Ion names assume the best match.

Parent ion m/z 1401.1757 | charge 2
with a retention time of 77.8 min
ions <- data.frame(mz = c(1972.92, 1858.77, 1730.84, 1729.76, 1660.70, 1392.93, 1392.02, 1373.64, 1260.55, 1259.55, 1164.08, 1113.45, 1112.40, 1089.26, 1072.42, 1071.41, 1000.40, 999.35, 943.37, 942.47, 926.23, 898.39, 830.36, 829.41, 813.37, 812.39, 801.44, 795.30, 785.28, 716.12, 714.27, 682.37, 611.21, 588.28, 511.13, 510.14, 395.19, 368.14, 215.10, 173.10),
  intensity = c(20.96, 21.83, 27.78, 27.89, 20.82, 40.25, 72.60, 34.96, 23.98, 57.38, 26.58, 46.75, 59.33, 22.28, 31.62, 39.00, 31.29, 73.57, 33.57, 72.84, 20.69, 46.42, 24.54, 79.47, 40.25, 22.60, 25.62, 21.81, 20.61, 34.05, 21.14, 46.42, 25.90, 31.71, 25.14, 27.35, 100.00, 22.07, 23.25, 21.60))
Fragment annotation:
y3 +YGR	395.19
y4 +D	510.14
y5 +T	611.21
y6 +A	682.37
y8 +SE	898.39
y9 +T	999.35
y10 +L	1112.40
y11 +F	1259.55
y15	1729.76
y16 +E	1858.77
b6	716.12
b7 +I	829.41
b8 +L	942.47
b9 +E	1071.41
y2-NH3	215.10
b7-NH3	812.39
b17-NH3	1972.92
a7	801.44
prec-H2O²⁺	1392.02
b7 iso1	830.36
b8 iso1	943.37
y9 iso1	1000.40
b9 iso1	1072.42
y10 iso1	1113.45
y11 iso1	1260.55
y15 iso1	1730.84
Candidate: KLSEEEILENQDLFLTSEATDYGR via the M+1 peak
Confidence in the match: 20%
Lower-ranked matches: KLSEEEILENQ(deam)DLFLTSEATDYGR - 10%; KLSEEEILEN(deam)QDLFLTSEATDYGR - 10%

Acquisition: The digesting enzyme was trypsin. Spectra from Orbitrap Fusion, fragmentation method HCD. Low-resolution MS/MS; allow 0.5 m/z on fragment masses.